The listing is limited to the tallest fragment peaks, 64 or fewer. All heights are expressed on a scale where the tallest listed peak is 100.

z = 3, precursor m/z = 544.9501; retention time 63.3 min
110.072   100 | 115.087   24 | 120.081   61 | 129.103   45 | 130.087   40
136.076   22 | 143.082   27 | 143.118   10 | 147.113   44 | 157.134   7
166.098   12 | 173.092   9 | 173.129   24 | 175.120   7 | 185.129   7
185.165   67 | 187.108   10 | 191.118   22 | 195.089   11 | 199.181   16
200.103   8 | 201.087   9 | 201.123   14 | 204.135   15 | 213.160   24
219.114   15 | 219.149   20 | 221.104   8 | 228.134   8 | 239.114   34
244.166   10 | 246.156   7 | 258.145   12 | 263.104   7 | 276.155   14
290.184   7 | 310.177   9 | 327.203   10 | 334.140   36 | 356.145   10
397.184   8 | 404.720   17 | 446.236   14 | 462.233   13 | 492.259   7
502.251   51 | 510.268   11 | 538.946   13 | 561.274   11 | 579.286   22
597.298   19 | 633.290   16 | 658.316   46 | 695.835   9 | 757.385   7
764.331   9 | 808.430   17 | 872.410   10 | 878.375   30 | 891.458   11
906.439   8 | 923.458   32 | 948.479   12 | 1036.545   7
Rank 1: HTTGLSLN[+0.9840]NDRLYK
Reliability: almost certain
Runners-up: none close
Mass error: +1.1 ppm | Intensity explained: 40% | Bond coverage: 9 of 13 | From protein: Microsomal triglyceride transfer protein large subunit (MTTP, P55157) | Position in protein: 22-35 | Neutral mass: 1631.828 Da | Residues the ladder does not order: H1-T2, T3-G4, N9-D10, R11-L12
Assignments: 110.072 immonium H | 129.103 y1-18 | 130.087 y1-17 | 136.076 immonium Y | 147.113 y1 | 221.104 b2-18 | 239.114 b2 | 258.145 internal-GLS | 290.184 y4(2+) | 310.177 y2 | 397.184 b4 | 404.720 y6(2+) | 462.233 y7(2+) | 492.259 b5-18 | 510.268 b5 | 538.946 prec-18(3+) | 579.286 b6-18 | 597.298 b6 | 808.430 y6 | 906.439 y7-17 | 923.458 y7 | 1036.545 y8

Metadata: The sample under study is from Homo sapiens. Sample conditions: method: Q Exactive, LC-MS/MS. Ions fragmented via HCD.